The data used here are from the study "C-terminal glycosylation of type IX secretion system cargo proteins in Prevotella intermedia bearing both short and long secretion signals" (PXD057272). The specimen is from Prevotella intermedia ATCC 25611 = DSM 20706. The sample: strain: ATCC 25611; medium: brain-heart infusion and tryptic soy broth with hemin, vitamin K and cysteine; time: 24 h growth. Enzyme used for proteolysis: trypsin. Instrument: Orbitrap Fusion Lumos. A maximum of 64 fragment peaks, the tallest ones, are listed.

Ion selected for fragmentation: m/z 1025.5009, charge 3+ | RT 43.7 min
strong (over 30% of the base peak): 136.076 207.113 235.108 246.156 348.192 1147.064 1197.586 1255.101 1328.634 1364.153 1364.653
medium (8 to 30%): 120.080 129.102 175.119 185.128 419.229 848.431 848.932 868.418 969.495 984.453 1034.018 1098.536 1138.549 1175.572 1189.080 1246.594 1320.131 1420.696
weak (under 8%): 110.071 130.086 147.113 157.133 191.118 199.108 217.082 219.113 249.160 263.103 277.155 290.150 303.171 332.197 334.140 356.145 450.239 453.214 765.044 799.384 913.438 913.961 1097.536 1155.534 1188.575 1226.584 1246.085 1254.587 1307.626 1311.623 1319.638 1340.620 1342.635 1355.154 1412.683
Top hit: AYIAFDTPEELEAKRNEIANFQYDAR
Match confidence: 0.99
Monoisotopic mass: 3073.4781 Da
Mass error: +0.9 ppm
Bonds covered: 16 of 25
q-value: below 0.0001
Fragment matches: y1 175.119 | y2 246.156 | y8 984.453 | y9 1097.536 | y10 1226.584 | y11 1340.620 | y14++ 848.431 | y16++ 969.495 | y17++ 1034.018 | y18++ 1098.536 | y19++ 1147.064 | y20++ 1197.586 | y21++ 1255.101 | y22++ 1328.634 | y23++ 1364.153 | y24++ 1420.696 | b2 235.108 | b3 348.192 | b4 419.229 | y20-H2O++ 1188.575 | y20-NH3++ 1189.080 | y21-H2O++ 1246.085 | y21-NH3++ 1246.594 | y22-H2O++ 1319.638 | y22-NH3++ 1320.131 | y23-H2O++ 1355.154 | a2 207.113 | int. IA-CO 157.133 | int. IA 185.128 | int. AF-CO 191.118 | int. TP 199.108 | int. DT 217.082 | int. AF 219.113 | int. YI-CO 249.160 | int. FD 263.103 | int. YI 277.155 | int. IAF 332.197 | int. AFD 334.140 | int. PEE 356.145 | immonium F 120.080 | immonium Y 136.076 | y14++ isotope 848.932 | y23++ isotope 1364.653